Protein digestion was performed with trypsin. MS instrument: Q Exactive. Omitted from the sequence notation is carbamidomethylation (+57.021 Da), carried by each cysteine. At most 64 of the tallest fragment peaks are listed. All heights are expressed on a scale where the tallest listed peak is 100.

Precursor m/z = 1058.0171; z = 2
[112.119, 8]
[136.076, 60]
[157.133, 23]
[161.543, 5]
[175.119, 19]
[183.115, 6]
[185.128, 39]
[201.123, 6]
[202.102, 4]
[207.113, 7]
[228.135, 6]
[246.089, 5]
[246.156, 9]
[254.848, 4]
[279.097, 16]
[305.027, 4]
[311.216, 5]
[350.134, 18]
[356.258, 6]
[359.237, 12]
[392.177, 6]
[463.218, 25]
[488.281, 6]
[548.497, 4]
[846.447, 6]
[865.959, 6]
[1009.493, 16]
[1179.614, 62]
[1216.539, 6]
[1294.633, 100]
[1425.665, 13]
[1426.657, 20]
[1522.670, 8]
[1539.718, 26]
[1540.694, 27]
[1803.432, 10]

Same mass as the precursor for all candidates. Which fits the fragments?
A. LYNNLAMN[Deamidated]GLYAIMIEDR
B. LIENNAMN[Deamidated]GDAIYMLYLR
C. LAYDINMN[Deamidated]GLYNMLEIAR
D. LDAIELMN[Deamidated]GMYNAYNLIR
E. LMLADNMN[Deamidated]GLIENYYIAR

Which one? C, LAYDINMN[Deamidated]GLYNMLEIAR. Matching the b and y ions to the spectrum gives 2 for A, 1 for B, 11 for C, 1 for D and 3 for E.

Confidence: near certain, 99%
Fragment annotation:
175.12,y1
246.16,y2
359.24,y3
488.28,y4
846.45,y7
1179.61,y10
1294.63,y11
1425.67,y12
1539.72,y13
185.13,b2
463.22,b4
157.13,a2
228.14,internal IN
246.09,internal NM
279.10,internal YD
350.13,internal AYD
392.18,internal YDI
136.08,Y immonium
1426.66,y12 M+1